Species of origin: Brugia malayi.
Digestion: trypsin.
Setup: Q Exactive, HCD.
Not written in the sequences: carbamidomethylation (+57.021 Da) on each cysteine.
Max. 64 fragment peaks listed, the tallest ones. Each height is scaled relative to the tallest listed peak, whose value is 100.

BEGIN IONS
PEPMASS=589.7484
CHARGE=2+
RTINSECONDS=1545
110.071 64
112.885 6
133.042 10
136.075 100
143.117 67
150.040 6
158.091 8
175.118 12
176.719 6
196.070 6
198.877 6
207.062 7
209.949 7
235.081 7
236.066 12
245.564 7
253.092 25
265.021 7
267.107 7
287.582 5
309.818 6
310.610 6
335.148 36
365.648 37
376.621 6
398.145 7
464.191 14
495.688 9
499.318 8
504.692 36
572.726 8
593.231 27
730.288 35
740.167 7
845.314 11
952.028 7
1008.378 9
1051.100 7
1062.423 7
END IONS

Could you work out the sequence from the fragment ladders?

In neutral form, the 2+ precursor at m/z 589.7484 has a mass of 1177.482 Da.

y ladder from the C-terminus, baseline water + proton = 19.018:
y1 175.118: +156.100 = R
y2 335.148: +160.030 = C(+57.02)
y3 464.191: +129.043 = E
y4 593.231: +129.040 = E
y5 730.288: +137.057 = H
y6 845.314: +115.026 = D
y7 1008.378: +163.064 = Y
Subtract the last y ion from the whole peptide (MH+): 170.11 = maybe A + V, or G + L/I; order not shown

That gives (170.11 Da)YDHEECR; these steps do not settle the rest.

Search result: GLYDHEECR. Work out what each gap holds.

GL accounts for the 170.11 gap (calc. 170.106).
Whole peptide: calculated 1177.482 Da, measured 1177.482.

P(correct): 0.99
Explained peaks:
175.118  y1
335.148  y2
464.191  y3
593.231  y4
730.288  y5
365.648  y5(2+)
845.314  y6
1008.378  y7
504.692  y7(2+)
158.091  y1-NH3
495.688  y7-H2O(2+)
143.117  a2
253.092  int DH
267.107  int HE
110.071  imm(H)
133.042  imm(C(cam))
136.075  imm(Y)